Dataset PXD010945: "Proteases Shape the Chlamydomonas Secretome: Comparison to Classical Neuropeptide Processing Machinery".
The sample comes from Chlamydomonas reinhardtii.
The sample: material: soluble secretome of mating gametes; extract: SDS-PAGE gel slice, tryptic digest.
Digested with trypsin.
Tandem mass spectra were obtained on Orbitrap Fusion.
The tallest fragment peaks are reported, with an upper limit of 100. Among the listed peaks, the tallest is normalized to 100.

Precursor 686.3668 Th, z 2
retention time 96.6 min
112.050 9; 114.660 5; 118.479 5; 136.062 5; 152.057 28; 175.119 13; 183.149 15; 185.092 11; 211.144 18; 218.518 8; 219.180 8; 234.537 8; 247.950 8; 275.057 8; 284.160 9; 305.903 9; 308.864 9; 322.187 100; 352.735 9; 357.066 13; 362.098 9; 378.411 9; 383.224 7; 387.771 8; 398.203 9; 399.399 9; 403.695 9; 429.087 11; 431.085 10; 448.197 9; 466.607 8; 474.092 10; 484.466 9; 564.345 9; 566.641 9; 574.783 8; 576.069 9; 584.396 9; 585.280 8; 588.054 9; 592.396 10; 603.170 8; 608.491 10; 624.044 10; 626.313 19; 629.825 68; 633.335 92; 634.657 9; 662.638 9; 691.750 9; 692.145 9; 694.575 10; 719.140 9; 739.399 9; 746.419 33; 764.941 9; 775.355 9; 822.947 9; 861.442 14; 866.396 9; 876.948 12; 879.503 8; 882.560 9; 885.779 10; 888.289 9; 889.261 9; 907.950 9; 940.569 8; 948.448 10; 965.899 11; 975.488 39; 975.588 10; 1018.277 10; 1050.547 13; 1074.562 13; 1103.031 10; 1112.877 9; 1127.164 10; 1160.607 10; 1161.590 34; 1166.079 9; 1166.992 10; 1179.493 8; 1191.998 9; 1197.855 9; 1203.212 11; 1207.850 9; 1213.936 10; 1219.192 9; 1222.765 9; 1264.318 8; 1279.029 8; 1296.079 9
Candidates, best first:
1. IPSVNDIPVDFR (confidence 0.99)
Modified residues: none
Calculated mass: 1370.7194 Da
Precursor mass error: -0.3 ppm
Matched intensity: 41%
Cleavages seen: 9 of 11
Protein: xanthine dehydrogenase (CHLRE_12g545101v5, A0A2K3D6K5)
Protein positions: 1300-1311
Organism: Chlamydomonas reinhardtii
Neutral mass: 1370.719 Da
Stretches of unproven order: P8-D10
Peak labels: y1 = 175.119, a2 = 183.149, b2 = 211.144, internal PSV = 284.160, y2 = 322.187, internal PSVN = 398.203, b6 = 626.313, y11 2+ = 629.825, y5 = 633.335, b7 = 739.399, y6 = 746.419, y7 = 861.442, y8 = 975.488, b10 = 1050.547, y9 = 1074.562, y10 = 1161.590